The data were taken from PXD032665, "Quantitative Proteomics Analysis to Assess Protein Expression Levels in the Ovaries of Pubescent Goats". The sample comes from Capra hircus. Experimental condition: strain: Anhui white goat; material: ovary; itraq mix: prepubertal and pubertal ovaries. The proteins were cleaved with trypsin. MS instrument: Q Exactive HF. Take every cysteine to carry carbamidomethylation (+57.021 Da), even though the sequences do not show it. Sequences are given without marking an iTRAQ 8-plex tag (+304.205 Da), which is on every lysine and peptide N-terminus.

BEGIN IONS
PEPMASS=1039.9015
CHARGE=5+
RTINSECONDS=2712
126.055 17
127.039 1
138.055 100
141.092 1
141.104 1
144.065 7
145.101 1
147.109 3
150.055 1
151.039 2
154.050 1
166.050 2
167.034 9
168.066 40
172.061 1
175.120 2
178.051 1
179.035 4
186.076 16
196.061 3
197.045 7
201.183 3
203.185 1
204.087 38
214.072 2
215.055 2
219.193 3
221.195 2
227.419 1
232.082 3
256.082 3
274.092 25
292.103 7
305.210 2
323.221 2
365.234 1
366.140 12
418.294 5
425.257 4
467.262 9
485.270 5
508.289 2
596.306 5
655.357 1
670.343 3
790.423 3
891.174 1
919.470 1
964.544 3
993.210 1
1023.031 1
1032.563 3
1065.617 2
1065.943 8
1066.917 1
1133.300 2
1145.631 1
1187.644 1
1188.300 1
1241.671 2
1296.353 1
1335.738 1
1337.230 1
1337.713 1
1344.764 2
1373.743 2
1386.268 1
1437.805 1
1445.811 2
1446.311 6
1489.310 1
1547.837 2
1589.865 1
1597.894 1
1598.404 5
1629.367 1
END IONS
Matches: no peptide assigned
Observed mass: 5194.471 Da